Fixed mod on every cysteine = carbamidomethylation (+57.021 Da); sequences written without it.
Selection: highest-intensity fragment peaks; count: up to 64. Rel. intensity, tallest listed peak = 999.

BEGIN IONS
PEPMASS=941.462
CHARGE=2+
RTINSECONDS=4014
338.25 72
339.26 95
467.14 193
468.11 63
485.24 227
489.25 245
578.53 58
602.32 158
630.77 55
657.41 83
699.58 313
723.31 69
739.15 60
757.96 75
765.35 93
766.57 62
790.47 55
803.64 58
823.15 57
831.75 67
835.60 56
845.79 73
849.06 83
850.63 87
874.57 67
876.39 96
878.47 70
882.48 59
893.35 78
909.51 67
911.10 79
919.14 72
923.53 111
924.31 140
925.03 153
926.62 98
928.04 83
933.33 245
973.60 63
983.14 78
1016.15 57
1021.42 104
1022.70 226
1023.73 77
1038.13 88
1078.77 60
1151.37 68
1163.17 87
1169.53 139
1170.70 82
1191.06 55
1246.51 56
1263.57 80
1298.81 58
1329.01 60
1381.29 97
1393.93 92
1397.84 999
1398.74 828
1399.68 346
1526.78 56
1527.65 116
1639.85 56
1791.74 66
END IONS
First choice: QNLEPMFEQYISNLR
ID confidence: 99%
Close rivals: none close
Modified residues: none; Formula: C83H128N22O26S; Monoisotopic mass: 1880.9091 Da; Backbone bonds with an ion: 9 of 14; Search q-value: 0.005; Observed mass: 1880.909 Da; Order not shown by the fragments: Q1-N2, P5-M6, S12-R15
Peak labels:
489.25 y4
602.32 y5
765.35 y6
893.35 y7
1022.70 y8
1169.53 y9
1397.84 y11
699.58 y11++
1526.78 y12
1639.85 y13
485.24 b4
876.39 y7-NH3
338.25 b3-H2O
339.26 b3-NH3
467.14 b4-H2O
1263.57 b10-NH3
933.33 p-NH3++
1023.73 y8 M+1
1170.70 y9 M+1
1398.74 y11 M+1

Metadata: Taxon: Mus musculus. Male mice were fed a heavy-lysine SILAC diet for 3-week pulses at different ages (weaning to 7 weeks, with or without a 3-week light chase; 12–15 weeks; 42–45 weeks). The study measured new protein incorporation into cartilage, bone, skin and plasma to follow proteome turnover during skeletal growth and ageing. The sample: treatment: pulsed SILAC heavy lysine diet. Proteins were cut into peptides with trypsin. Spectra were acquired by CID fragmentation. Fragment m/z values are accurate only to about 0.5.